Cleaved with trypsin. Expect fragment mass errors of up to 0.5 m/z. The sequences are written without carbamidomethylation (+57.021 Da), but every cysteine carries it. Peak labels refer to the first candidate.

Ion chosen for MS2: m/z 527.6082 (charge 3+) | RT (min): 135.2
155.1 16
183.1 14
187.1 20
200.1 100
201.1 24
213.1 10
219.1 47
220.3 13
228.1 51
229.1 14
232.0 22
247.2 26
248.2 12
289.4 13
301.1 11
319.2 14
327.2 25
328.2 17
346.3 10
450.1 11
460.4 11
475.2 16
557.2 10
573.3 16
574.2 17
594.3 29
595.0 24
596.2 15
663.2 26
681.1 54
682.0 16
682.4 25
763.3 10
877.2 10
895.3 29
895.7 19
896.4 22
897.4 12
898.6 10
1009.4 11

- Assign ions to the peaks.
  y2 +GR at 232.0; y3 +S at 319.2; y4 +M at 450.1; y6 +GS at 594.3; y7 +S at 681.1; y9 +DV at 895.3; b2 +NI at 228.1; b3 +V at 327.2; b5 +FV at 573.3; y3-H2O at 301.1; a2 at 200.1; y7 isotope at 682.0

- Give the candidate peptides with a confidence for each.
  NIVFVIDVSGSMSGR [99%]